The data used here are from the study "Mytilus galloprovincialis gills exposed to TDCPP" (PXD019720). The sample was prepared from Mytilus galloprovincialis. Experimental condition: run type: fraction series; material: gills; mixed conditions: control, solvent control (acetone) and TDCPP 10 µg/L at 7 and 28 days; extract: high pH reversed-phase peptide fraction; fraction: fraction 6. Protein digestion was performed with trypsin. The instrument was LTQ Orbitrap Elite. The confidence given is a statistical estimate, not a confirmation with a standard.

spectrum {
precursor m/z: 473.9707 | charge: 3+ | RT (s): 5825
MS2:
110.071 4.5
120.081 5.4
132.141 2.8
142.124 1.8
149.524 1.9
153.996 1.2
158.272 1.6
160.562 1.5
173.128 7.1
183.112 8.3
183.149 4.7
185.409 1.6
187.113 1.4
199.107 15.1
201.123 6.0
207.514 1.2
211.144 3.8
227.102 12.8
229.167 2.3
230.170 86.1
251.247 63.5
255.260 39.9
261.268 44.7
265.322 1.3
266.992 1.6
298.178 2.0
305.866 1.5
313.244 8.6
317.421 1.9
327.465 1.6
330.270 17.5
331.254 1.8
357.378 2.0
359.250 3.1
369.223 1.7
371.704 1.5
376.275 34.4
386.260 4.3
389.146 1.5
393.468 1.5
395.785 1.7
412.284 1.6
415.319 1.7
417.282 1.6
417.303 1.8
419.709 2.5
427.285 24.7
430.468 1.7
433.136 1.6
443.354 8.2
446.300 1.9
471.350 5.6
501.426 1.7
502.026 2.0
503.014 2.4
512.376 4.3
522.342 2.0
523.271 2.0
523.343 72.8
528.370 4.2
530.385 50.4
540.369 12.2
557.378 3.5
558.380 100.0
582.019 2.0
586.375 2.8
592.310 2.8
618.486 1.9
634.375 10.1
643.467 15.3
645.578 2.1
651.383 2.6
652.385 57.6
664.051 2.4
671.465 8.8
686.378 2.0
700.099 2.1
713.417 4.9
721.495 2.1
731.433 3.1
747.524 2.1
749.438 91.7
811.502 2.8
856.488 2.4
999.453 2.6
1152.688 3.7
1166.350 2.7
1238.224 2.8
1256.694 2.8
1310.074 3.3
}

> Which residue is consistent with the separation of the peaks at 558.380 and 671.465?
Measured gap 113.085 versus residue mass 113.084: a match to leucine or isoleucine (L/I).

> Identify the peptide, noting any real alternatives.
#1 LSK[TMT6plex]LPEFK[TMT6plex] - 99%

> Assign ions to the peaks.
y(1) +K[TMT6plex] = 376.275 | y(2) +F = 523.343 | y(3) +E = 652.385 | y(4) +P = 749.438 | b(2) +LS = 201.123 | b(3) +K[TMT6plex] = 558.380 | b(4) +L = 671.465 | y(1)-NH3 = 359.250 | y(3)-H2O = 634.375 | y(4)-H2O = 731.433 | b(2)-H2O = 183.112 | b(3)-H2O = 540.369 | a(2) = 173.128 | a(3) = 530.385 | a(4) = 643.467 | int(LP-CO) = 183.149 | int(PE-CO) = 199.107 | int(LP) = 211.144 | int(PE) = 227.102 | int(K[TMT6plex]L-CO) = 443.354 | int(K[TMT6plex]L) = 471.350 | Imm-F = 120.081 | whole tag = 230.170

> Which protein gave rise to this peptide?
Arginine kinase (MGAL_10B039074, A0A8B6G3L2), residues 306 to 313.